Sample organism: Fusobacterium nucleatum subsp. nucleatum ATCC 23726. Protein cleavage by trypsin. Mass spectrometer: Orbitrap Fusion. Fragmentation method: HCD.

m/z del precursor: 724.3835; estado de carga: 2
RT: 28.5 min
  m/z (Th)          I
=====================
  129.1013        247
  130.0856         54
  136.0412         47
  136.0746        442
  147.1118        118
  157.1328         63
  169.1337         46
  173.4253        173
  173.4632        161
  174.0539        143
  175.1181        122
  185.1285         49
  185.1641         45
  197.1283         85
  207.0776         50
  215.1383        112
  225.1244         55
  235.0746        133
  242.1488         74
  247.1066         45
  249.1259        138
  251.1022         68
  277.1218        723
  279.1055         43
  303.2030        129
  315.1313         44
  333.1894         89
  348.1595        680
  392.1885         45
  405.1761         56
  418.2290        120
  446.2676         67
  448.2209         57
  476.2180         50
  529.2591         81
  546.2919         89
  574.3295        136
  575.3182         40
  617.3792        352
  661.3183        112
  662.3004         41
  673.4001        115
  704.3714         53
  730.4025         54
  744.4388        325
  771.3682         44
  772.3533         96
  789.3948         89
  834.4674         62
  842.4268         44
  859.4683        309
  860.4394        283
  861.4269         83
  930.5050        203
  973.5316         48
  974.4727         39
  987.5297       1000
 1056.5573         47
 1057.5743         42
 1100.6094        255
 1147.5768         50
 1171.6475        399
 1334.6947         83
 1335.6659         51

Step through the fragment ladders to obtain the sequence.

The neutral mass of the precursor (m/z 724.3835, 2+) is 1446.752 Da.

y-ion series, C-terminus onward, starting at 19.018 (water plus a proton):
y1 175.1181: +156.1003 = R
y3 333.1894: +158.0713 = a gap that could be A + S, or G + T
y4 446.2676: +113.0782 = L/I
y5 574.3295: +128.0619 = Q
y6 673.4001: +99.0706 = V
y7 744.4388: +71.0387 = A
y8 859.4683: +115.0295 = D
y9 930.5050: +71.0367 = A
y10 987.5297: +57.0247 = G
y11 1100.6094: +113.0797 = L/I
y12 1171.6475: +71.0381 = A
y13 1334.6947: +163.0472 = M(+31.99)
From the last y ion to the intact peptide (MH+): 113.07 = L/I

From the N-terminus, the b series, with one proton (1.007) as its origin:
b2 277.1218: +276.1145 = a gap that could be E + F
b3 348.1595: +71.0377 = A

So far the sequence reads LM[Dioxidation]ALGADAVQL[158.0713 Da]R, with masses in place of the unread parts. Mass does not tell L from I, so L stands for either.

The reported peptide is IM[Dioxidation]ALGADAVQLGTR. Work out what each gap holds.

The gap of 158.0713 is GT, calculated 158.069.
The whole peptide comes to 1446.750 Da, against 1446.752 measured.

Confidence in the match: probable, 90%
Peak annotations: 175.1181: y1; 333.1894: y3; 446.2676: y4; 574.3295: y5; 673.4001: y6; 744.4388: y7; 859.4683: y8; 930.5050: y9; 987.5297: y10; 1100.6094: y11; 1171.6475: y12; 1334.6947: y13; 277.1218: b2; 348.1595: b3; 842.4268: y8-NH3; 249.1259: a2; 157.1328: int AL-CO; 185.1285: int AL; 235.0746: int M[Dioxidation]A; 242.1488: int QL; 315.1313: int GADA